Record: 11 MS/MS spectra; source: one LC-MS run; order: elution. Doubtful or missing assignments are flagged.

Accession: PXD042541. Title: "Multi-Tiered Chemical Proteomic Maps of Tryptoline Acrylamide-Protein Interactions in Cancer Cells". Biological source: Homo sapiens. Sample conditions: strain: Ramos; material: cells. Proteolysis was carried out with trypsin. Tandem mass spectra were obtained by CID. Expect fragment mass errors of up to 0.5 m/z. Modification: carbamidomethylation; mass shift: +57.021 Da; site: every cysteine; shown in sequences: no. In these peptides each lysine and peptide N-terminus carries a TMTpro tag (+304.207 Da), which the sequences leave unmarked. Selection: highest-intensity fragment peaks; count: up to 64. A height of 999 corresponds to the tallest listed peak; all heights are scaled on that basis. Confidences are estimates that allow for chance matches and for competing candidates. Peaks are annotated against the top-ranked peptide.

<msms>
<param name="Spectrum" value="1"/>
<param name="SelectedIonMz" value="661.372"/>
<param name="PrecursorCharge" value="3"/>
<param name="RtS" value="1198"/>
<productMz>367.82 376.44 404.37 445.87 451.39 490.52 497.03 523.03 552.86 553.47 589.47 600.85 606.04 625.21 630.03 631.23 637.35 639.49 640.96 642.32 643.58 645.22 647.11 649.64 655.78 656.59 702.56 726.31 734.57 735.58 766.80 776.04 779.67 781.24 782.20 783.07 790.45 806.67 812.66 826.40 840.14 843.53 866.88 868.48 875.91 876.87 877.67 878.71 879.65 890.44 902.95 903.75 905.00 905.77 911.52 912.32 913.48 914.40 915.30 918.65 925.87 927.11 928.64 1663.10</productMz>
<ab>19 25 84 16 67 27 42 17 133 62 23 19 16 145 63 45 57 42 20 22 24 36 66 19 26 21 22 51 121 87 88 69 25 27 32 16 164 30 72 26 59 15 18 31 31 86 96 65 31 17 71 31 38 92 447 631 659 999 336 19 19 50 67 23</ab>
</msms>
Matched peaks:
y1 +K: 451.39
y3 +GE: 637.35
y4 +P: 734.57
y7(2+) +TLR: 552.86
y10(2+) +GCE: 726.31
b1 +V: 404.37
b3 +QG: 589.47
b6(2+) +CET: 490.52
b8(2+) +LR: 625.21
b11(2+) +PGE: 766.80
a1: 376.44
Best candidate: VQGCETLRPGEK
Match probability: 90%
Alternatives: none in contention
Intensity explained: 14%; Residues the ladder does not order: C4-E5, L7-R8, G10-E11

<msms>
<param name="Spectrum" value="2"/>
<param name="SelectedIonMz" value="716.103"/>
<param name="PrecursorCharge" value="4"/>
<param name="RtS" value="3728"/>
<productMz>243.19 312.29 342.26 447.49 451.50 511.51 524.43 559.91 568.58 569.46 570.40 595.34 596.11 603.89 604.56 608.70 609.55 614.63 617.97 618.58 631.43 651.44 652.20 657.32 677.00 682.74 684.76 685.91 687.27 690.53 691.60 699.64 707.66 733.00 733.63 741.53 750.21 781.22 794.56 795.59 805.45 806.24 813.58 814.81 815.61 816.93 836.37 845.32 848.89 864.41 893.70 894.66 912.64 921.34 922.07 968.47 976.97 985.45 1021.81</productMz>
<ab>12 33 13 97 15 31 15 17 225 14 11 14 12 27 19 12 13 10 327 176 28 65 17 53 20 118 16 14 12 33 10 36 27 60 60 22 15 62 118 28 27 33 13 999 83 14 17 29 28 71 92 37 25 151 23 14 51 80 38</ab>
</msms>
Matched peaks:
y2 +HR: 312.29
y11(2+): 682.74
y12(2+) +T: 733.00
y13(2+) +Y: 814.81
y14(2+) +V: 864.41
y15(2+) +N: 921.34
y16(2+) +Q: 985.45
y16(3+): 657.32
b2 +YY: 631.43
b3 +Y: 794.56
b4 +V: 893.70
b4(2+): 447.49
b5 +Q: 1021.81
b6(2+) +N: 568.58
b7(2+) +V: 617.97
b3 isotope: 795.59
b4 isotope: 894.66
Best candidate: YYYVQNVYTPVDEHVYPDHR
Match probability: 99%
Alternatives: none in contention
Intensity explained: 68%; Residues the ladder does not order: Y1-Y2, P10-D18, H19-R20

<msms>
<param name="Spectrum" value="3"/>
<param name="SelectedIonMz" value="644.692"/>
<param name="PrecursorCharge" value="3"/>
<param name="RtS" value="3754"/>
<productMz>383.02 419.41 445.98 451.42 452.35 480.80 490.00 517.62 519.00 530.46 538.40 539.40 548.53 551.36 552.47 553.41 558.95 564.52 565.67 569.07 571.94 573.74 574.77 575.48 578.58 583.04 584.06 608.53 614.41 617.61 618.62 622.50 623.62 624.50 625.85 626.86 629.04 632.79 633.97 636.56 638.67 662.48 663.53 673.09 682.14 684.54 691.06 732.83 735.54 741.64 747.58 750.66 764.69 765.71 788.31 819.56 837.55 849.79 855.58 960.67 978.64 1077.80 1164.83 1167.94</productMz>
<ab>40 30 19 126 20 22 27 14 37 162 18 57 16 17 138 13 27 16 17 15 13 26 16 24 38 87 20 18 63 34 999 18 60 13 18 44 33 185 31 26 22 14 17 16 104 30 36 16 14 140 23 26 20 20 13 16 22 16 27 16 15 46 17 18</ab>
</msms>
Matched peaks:
y1 +K: 451.42
y2 +T: 552.47
y5 +SSE: 855.58
b6(2+): 490.00
b7 +V: 1077.80
b7(2+): 539.40
b8(2+) +S: 583.04
b10(2+) +SE: 691.06
b11(2+) +T: 741.64
y4-H2O: 750.66
y5-H2O: 837.55
b6-H2O(2+): 480.80
b7-H2O(2+): 530.46
b9-H2O(2+): 617.61
b10-H2O(2+): 682.14
y1 isotope: 452.35
y2 isotope: 553.41
Best candidate: LLMNDSVSSETK
Match probability: 90%
Alternatives: none in contention
Intensity explained: 33%; Residues the ladder does not order: L1-S6, S9-E10

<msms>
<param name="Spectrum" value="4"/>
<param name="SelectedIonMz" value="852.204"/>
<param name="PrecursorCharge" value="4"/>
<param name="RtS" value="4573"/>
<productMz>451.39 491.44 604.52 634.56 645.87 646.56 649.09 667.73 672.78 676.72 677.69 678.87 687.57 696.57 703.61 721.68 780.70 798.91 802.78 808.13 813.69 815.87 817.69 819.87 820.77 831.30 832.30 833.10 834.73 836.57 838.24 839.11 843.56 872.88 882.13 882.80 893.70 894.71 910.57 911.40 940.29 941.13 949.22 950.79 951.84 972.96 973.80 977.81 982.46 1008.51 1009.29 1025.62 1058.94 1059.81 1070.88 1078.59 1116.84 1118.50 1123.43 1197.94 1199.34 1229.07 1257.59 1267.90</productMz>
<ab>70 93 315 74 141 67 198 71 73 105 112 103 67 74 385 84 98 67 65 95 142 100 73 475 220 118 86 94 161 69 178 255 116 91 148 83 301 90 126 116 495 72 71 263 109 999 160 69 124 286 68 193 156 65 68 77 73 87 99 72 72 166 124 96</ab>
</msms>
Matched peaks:
y11(2+): 634.56
y14(2+) +PFK: 972.96
y15(2+) +A: 1008.51
y16(2+) +T: 1058.94
y17(2+) +E: 1123.43
y19(2+) +PN: 1229.07
y19(3+): 819.87
y20(2+) +G: 1257.59
b5: 893.70
b12(2+): 780.70
b15(2+) +FKP: 1118.50
a2: 491.44
b5 isotope: 894.71
Best candidate: TLCTLGPNETAPFKPEGELHELSTR
Match probability: 90%
Alternatives: none in contention
Intensity explained: 32%; Residues the ladder does not order: T1-L5, P7-N8, F13-K14, E16-R25

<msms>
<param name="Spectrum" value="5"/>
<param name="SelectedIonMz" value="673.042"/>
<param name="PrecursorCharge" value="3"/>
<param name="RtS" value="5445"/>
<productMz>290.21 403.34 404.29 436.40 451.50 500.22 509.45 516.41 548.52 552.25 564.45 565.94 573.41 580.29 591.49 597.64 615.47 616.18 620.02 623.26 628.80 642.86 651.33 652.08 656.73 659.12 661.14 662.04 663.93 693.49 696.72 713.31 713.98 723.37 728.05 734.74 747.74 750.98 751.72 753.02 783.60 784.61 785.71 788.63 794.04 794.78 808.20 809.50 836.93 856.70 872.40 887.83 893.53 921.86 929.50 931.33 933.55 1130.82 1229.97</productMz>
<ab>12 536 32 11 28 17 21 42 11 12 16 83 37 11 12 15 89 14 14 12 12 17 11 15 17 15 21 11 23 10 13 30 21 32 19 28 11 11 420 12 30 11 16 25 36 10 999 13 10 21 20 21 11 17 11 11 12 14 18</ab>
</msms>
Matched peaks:
y3 +PMR: 403.34
y4 +I: 516.41
y5 +G: 573.41
y7 +SQ: 788.63
y8 +V: 887.83
b7(2+): 509.45
b8(2+) +I: 565.94
b9(2+) +V: 615.47
b11(2+) +SQ: 723.37
b12(2+) +G: 751.72
b13(2+) +I: 808.20
b14(2+) +P: 856.70
y13-H2O(2+): 734.74
b11-H2O(2+): 713.98
y3 isotope: 404.29
Best candidate: AVGLEDQIVSQGIPMR
Match probability: 90%
Alternatives: none in contention
Intensity explained: 78%; Residues the ladder does not order: A1-Q7, S10-Q11, M15-R16

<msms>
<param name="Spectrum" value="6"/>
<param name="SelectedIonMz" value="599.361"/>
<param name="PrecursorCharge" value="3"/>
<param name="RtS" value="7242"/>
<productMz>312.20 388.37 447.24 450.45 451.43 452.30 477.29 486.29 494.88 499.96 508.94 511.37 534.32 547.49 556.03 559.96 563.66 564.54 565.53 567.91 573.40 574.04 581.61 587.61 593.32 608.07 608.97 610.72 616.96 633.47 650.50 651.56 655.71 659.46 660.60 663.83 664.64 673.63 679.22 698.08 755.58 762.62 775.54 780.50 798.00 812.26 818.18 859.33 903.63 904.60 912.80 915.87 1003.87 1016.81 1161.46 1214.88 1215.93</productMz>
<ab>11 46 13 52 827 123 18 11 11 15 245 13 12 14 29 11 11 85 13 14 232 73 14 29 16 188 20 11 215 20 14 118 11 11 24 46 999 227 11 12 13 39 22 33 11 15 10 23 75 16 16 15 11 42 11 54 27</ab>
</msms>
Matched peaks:
y1 +K: 451.43
y2 +L: 564.54
y3 +S: 651.56
y4 +E: 780.50
b3 +EIL: 660.60
b4 +D: 775.54
b4(2+): 388.37
b5 +Q: 903.63
b6 +L: 1016.81
b6(2+): 508.94
b7(2+) +E: 573.40
b9(2+) +SL: 673.63
y4-H2O: 762.62
b8-H2O(2+): 608.07
b9-H2O(2+): 664.64
y1 isotope: 452.30
y2 isotope: 565.53
b5 isotope: 904.60
Best candidate: EILDQLESLK
Match probability: 99%
Alternatives: none in contention
Intensity explained: 78%; Residues the ladder does not order: E1-L3

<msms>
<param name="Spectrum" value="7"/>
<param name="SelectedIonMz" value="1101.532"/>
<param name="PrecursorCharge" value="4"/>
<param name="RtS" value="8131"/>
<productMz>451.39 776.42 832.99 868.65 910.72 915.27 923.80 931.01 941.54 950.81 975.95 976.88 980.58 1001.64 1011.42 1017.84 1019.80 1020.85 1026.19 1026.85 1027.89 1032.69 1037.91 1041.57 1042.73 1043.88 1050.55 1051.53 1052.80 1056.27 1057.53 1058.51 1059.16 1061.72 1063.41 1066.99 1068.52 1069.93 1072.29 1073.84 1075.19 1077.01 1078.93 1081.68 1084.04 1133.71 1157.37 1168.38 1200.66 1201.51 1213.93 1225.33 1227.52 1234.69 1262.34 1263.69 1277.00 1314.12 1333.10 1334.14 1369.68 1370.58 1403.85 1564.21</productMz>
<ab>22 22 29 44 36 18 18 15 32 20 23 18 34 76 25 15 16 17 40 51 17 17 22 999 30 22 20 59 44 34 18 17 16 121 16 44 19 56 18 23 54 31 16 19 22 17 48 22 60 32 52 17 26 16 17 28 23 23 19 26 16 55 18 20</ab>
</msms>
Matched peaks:
y1 +K: 451.39
y10(2+): 776.42
y11(2+) +L: 832.99
y12(2+) +A: 868.65
y14(2+) +SQ: 975.95
y15(2+) +A: 1011.42
y17(2+) +YQ: 1157.37
Best candidate: MQELNNEINMQQTVIYQASQALNCCVDEEHGK
Match probability: 90%
Alternatives: none in contention
Intensity explained: 7%; Residues the ladder does not order: M1-I15, Y16-Q17, S19-Q20, N23-G31

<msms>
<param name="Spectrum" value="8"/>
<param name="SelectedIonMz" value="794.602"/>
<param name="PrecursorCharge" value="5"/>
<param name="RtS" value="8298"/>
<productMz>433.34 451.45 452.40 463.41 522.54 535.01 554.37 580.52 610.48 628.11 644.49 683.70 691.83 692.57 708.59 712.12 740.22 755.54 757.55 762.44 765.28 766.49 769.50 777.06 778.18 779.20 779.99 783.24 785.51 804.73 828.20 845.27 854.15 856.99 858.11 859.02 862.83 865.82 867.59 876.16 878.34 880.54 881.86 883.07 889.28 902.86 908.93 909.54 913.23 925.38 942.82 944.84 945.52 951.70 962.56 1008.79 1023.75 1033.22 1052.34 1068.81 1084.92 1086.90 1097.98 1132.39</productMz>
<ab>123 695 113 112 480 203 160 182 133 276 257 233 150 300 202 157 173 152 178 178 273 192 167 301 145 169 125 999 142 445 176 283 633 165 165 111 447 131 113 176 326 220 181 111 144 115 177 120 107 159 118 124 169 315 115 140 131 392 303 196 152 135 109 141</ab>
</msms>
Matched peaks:
y1 +K: 451.45
y2 +A: 522.54
y17(2+): 1033.22
y19(2+) +PT: 1132.39
b1 +Q: 433.34
b2 +F: 580.52
b3 +Q: 708.59
b17-H2O(2+): 1052.34
y1 isotope: 452.40
Best candidate: QFQGTDSGEEPLLPTSESFGGNVFFSAQNAAK
Match probability: 90%
Alternatives: none in contention
Intensity explained: 19%; Residues the ladder does not order: G4-L13, P14-T15, S16-A30

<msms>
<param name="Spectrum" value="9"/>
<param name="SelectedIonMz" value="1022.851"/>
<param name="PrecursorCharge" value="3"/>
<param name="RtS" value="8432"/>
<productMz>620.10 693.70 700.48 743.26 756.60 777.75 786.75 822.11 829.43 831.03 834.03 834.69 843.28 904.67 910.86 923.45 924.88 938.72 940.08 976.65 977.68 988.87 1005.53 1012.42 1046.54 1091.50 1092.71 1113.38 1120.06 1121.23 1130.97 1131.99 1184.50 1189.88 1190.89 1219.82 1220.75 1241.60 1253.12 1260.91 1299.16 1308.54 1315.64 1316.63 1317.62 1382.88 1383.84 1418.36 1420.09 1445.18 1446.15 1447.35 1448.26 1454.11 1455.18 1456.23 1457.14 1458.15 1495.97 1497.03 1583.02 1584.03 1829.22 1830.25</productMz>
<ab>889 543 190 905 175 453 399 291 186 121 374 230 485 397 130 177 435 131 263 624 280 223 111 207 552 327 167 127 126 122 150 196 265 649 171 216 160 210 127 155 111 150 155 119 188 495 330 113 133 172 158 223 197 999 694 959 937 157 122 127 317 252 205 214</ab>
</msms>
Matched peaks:
y5: 700.48
y6 +E: 829.43
y7 +F: 976.65
y8 +D: 1091.50
y9 +Q: 1219.82
y10 +Y: 1382.88
y11 +L: 1495.97
y12 +S: 1583.02
y14 +FV: 1829.22
y17(2+) +QKD: 1253.12
y18(2+) +E: 1317.62
b5(2+): 620.10
b6(2+) +F: 693.70
b7(2+) +V: 743.26
b8(2+) +S: 786.75
b9(2+) +L: 843.28
b10(2+) +Y: 924.88
b11(2+) +Q: 988.87
b12(2+) +D: 1046.54
b13(2+) +F: 1120.06
b14(2+) +E: 1184.50
b15(2+) +N: 1241.60
y18-H2O(2+): 1308.54
y7 isotope: 977.68
y9 isotope: 1220.75
y10 isotope: 1383.84
y11 isotope: 1497.03
y12 isotope: 1584.03
y14 isotope: 1830.25
Best candidate: EEQKDFVSLYQDFENFYTR
Match probability: 99%
Alternatives: none in contention
Intensity explained: 49%; Residues the ladder does not order: Q3-D5, F16-R19

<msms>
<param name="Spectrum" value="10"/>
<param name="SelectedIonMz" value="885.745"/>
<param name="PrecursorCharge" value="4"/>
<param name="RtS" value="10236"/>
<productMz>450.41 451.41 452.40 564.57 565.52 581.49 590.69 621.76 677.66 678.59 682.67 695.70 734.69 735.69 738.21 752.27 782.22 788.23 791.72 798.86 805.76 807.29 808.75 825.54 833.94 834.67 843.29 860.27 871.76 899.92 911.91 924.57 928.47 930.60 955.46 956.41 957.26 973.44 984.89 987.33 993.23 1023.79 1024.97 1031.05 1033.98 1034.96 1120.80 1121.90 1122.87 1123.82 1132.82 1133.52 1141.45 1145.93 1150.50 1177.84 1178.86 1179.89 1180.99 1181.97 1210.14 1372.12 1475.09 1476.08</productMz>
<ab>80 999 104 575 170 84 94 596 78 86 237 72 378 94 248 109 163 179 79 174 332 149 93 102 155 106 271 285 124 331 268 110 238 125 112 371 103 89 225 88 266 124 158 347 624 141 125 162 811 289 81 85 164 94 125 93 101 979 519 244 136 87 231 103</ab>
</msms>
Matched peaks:
y1 +K: 451.41
y2 +L: 564.57
y3 +L: 677.66
y4 +G: 734.69
y5 +V: 833.94
y9(2+): 621.76
y13(2+): 798.86
y15(2+) +PE: 911.91
y17(2+) +PF: 1033.98
y19(2+) +PT: 1132.82
y21(2+) +GP: 1210.14
b3 +TYL: 682.67
b6 +PDE: 1023.79
b7 +V: 1122.87
b8 +G: 1179.89
b11 +PPT: 1475.09
b15(2+): 973.44
b19(2+): 1150.50
y17-H2O(2+): 1024.97
b14-H2O(2+): 899.92
b19-H2O(2+): 1141.45
y1 isotope: 452.40
y2 isotope: 565.52
y4 isotope: 735.69
b7 isotope: 1123.82
b8 isotope: 1180.99
b11 isotope: 1476.08
Best candidate: TYLPDEVGPPTPFPEPGAEPPLTVGLLK
Match probability: 99%
Alternatives: none in contention
Intensity explained: 60%; Residues the ladder does not order: T1-L3, P4-E6, P10-T11, P12-F13, P14-E15, P16-E19, P20-T23

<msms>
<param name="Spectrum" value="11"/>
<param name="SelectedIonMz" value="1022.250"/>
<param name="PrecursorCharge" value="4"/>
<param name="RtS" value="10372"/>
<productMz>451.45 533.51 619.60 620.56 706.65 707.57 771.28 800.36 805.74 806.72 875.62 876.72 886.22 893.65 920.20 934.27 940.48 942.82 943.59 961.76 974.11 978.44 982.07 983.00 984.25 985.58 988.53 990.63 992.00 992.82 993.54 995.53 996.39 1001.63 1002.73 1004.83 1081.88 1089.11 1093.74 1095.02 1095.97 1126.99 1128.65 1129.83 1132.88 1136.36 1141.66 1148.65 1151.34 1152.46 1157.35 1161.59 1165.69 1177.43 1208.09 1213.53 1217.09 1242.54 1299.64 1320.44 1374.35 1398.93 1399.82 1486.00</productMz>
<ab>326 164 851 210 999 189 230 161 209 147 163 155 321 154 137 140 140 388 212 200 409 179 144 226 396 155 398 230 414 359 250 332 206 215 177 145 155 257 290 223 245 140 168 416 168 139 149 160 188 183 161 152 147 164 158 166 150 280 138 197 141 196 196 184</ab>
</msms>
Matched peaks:
y1 +K: 451.45
y3 +PA: 619.60
y4 +S: 706.65
y5 +V: 805.74
b2 +ID: 533.51
b5 +PNM: 875.62
b7 +FA: 1093.74
b13(2+): 886.22
b14(2+) +L: 942.82
b15(2+) +V: 992.00
y3 isotope: 620.56
y4 isotope: 707.57
Best candidate: IDPNMFADGQM[Oxidation]DDLVCFEELTDYQLVSPAK
Match probability: 45%
Alternatives: IDPNM[Oxidation]FADGQMDDLVCFEELTDYQLVSPAK (10%)